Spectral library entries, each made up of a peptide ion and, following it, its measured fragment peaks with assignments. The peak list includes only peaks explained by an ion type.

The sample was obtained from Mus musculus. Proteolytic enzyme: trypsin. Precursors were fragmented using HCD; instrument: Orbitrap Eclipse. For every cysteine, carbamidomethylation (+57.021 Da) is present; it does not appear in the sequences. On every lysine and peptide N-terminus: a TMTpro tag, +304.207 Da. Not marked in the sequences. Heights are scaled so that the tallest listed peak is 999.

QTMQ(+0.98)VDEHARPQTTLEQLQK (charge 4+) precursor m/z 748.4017
110.071 240 immonium H
197.128 90 internal-TL-H2O
215.139 95 internal-TL
305.215 365 whole tag
433.273 163 b_1
451.320 999 y_1
534.320 227 b_2
561.367 108 y_2-H2O
562.352 380 y_2-NH3
579.378 465 y_2
643.655 114 b_14(3+)
665.361 118 b_3
692.462 297 y_3
724.363 104 b_16(3+)
794.404 257 b_4
803.493 68 y_4-NH3
955.970 152 b_14-H2O(2+)
964.978 226 b_14(2+)
1008.500 282 b_6
1021.517 136 b_15(2+)
1086.040 206 b_16(2+)
1137.540 90 b_7
1150.070 143 b_17(2+)
Confidence: 99%

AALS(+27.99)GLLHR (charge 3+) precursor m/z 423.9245
110.071 296 immonium H
158.092 65 y_1-NH3
175.119 334 y_1
213.134 39 y_3(2+)
223.155 32 internal-LH-CO
251.150 82 internal-LH
295.151 125 y_2-NH3
305.214 298 whole tag
312.178 218 y_2
348.257 120 a_1
376.251 746 b_1
408.235 48 y_3-NH3
419.294 121 a_2
447.288 999 b_2
538.346 53 y_4
560.372 101 b_3
595.367 168 y_5
675.399 57 b_4
692.383 62 y_6-H2O
710.394 331 y_6
732.420 131 b_5
Confidence: 90%